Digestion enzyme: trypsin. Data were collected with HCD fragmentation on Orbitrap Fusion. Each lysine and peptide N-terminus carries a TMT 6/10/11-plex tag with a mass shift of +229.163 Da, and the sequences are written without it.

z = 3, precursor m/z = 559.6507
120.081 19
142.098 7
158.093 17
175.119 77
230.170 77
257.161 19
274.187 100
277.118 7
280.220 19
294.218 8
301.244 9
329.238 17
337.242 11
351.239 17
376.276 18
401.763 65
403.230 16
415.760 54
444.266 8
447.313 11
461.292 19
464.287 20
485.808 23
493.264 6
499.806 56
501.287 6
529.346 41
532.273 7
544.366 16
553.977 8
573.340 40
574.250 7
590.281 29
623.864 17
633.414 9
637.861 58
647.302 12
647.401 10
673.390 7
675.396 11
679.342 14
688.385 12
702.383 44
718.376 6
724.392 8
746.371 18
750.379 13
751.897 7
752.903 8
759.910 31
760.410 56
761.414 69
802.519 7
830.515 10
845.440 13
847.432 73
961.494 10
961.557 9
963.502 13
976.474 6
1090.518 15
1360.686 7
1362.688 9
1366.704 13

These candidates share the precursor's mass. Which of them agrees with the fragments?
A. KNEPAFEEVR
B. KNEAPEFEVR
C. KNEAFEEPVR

Option: A; peptide: KNEPAFEEVR. How many b and y ions match? 18 for A, 14 for B and 10 for C.

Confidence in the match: very high
Fragment ions: 175.119 y1; 274.187 y2; 403.230 y3; 532.273 y4; 679.342 y5; 750.379 y6; 847.432 y7; 976.474 y8; 1090.518 y9; 294.218 b1^2; 351.239 b2^2; 830.515 b3; 415.760 b3^2; 464.287 b4^2; 499.806 b5^2; 573.340 b6^2; 637.861 b7^2; 702.383 b8^2; 158.093 y1-NH3; 257.161 y2-NH3; 802.519 a3; 553.977 p-NH3^3; 277.118 internal FE; 574.250 internal PAFEE; 120.081 imm F; 230.170 tag ion